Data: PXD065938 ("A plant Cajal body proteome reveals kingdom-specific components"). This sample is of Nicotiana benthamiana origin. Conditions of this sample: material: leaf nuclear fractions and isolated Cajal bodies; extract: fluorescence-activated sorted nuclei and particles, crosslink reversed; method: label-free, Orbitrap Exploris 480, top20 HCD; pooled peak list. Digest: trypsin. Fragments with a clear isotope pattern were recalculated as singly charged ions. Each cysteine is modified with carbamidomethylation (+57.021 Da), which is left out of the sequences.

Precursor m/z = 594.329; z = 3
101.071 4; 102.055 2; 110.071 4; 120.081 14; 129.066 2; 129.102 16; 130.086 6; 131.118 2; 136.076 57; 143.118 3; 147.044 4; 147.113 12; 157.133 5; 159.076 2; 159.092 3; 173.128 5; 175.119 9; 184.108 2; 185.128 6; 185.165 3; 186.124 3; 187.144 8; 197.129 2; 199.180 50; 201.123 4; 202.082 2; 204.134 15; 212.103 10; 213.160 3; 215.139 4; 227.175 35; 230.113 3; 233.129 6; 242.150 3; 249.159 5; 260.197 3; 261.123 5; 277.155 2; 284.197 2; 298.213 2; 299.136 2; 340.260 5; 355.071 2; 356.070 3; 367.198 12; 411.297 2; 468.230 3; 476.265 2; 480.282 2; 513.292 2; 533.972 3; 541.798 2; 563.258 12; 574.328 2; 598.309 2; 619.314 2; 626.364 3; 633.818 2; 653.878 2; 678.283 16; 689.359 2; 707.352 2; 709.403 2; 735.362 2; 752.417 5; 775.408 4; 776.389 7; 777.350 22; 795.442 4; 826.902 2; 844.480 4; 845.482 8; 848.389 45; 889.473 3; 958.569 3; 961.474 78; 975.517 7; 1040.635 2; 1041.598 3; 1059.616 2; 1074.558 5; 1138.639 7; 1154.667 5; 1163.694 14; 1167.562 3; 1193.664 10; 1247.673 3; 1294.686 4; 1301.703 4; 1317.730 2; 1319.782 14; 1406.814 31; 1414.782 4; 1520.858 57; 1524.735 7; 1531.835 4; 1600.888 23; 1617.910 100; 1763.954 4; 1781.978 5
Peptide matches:
1) YPNSGVVLRPAFIYGK	very high
Formula: C85H129N21O21; Theoretical neutral mass: 1779.9672 Da; Explained intensity: 47%; Cleavages seen: 10 of 15; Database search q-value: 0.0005; Residues the ladder does not order: G5-V6, V7-R9, P10-F12
Fragment annotation: y15 = 1617.910, imm. Y = 136.076, y14 = 1520.858, y13 = 1406.814, y15-NH3 = 1600.888, y1-H2O = 129.102, y2 = 204.134, y10 = 1163.694, y12 = 1319.782, imm. F = 120.081, y3 = 367.198, y1 = 147.113, int. PN = 212.103, y1-NH3 = 130.086, a2 = 233.129, b2 = 261.123, y14-NH3++ = 752.417, int. IY-CO = 249.159, b12 = 1301.703, b13 = 1414.782, y7 = 795.442, y2-H2O = 186.124, int. VL = 213.160, int. VL-CO = 185.165, y4 = 480.282, int. IY = 277.155, int. PN-CO = 184.108, int. NS = 202.082, int. PNS = 299.136